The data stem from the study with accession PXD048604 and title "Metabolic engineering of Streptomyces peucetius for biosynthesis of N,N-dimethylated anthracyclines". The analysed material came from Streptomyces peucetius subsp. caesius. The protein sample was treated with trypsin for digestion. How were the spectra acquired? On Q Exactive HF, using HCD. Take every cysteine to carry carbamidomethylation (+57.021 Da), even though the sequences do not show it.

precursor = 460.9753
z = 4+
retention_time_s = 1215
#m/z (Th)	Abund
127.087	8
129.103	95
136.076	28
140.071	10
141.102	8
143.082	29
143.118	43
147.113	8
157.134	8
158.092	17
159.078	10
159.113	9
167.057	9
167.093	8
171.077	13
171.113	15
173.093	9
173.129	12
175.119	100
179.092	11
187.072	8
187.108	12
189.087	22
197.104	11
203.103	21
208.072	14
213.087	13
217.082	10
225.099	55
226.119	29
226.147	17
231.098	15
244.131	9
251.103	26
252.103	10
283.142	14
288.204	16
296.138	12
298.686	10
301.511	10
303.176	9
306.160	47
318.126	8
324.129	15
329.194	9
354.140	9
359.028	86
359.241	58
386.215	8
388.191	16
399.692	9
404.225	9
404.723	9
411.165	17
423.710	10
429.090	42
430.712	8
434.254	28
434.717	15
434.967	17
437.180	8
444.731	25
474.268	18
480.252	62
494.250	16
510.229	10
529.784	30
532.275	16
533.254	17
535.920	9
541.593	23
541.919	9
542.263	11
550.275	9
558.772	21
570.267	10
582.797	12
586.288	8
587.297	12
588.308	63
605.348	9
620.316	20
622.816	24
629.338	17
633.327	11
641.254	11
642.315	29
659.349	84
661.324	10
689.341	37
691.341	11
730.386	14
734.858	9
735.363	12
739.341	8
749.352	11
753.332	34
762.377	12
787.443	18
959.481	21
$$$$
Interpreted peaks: b2 at 143.082 | y1-NH3 at 158.092 | y1 at 175.119 | b3-H2O at 226.119 | b3 at 244.131 | y2 at 288.204 | int SHA at 296.138 | int HAD at 324.129 | int ESH at 354.140 | y3 at 359.241 | int SHAD at 411.165 | y4 at 474.268 | y9++ at 480.252 | y10++ at 529.784 | y15+++ at 533.254 | y11++ at 587.297 | y5 at 588.308 | y12++ at 622.816 | y6-NH3 at 642.315 | y6 at 659.349 | y13++ at 691.341 | y14++ at 734.858 | y14++ isotope at 735.363 | y7 at 787.443
Likeliest peptide: AATESHADVGDKANDAIR [99%]
Formula: C74H121N25O30 | Theoretical neutral mass: 1839.8711 Da | Backbone bonds with an ion: 15 of 17 | Order not fixed by the main ion series: G10-D11